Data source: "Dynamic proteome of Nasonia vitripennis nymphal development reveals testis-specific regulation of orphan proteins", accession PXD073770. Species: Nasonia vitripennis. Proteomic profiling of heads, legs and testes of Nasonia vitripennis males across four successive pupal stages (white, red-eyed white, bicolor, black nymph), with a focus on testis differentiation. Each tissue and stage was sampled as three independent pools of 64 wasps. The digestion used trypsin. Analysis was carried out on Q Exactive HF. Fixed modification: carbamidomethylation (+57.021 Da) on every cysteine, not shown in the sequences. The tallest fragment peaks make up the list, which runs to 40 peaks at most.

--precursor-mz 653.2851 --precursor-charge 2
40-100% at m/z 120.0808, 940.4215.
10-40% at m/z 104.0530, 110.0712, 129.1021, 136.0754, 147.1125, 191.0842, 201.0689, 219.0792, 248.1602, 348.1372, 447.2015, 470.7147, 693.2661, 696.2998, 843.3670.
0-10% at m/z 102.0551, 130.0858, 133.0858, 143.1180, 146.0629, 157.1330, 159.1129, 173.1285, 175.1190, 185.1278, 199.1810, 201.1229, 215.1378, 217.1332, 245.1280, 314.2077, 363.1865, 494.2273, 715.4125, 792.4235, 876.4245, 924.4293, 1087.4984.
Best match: MSFPFWM[Oxidation]DTK
ID confidence: fairly high
Close rivals: none
Modifications: oxidation on M7
Chemical formula: C61H84N12O16S2
Theoretical neutral mass: 1304.5570 Da
Precursor error: -1.0 ppm
Bond coverage: 7 of 9
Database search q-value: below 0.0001
Source protein: Uncharacterized protein (A0A7M7IX93)
Species: Nasonia vitripennis
Residues the ladder does not order: M1-S2, W6-M7
Fragment ions:
147.1125 → y1 +K
248.1602 → y2 +T
363.1865 → y3 +D
696.2998 → y5 +WM[Oxidation]
843.3670 → y6 +F
940.4215 → y7 +P
470.7147 → y7²⁺
1087.4984 → y8 +F
219.0792 → b2 +MS
129.1021 → y1-H2O
130.0858 → y1-NH3
876.4245 → y7-CH4SO
201.0689 → b2-H2O
348.1372 → b3-H2O
191.0842 → a2
217.1332 → int FP-CO
245.1280 → int FP
693.2661 → int PFWM[Oxidation]D
104.0530 → immonium M
120.0808 → immonium F